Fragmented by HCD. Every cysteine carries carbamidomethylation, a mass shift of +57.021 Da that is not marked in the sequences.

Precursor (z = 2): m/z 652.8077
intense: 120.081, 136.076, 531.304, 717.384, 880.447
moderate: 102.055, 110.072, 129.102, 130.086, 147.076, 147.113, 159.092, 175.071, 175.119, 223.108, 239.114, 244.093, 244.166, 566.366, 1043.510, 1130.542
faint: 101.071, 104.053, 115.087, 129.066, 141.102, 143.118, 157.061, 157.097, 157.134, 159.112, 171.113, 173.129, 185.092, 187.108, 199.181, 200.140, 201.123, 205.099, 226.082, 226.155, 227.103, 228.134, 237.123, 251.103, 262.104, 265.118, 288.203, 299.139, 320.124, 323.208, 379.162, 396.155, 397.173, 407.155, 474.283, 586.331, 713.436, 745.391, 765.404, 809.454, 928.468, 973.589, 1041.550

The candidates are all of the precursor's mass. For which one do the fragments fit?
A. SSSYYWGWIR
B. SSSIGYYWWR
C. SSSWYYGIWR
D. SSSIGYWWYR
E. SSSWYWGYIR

Answer: A, SSSYYWGWIR.

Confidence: 0.99
Fragment matches:
ion	m/z
Imm-Y	136.076
a2	147.076
b2-18	157.061
Imm-W	159.092
b2	175.071
y1	175.119
internal SY-28	223.108
b3-18	244.093
internal SY	251.103
b3	262.104
y2	288.203
b4-18	407.155
y3	474.283
y4	531.304
y5	717.384
y6	880.447
y7	1043.510
y8	1130.542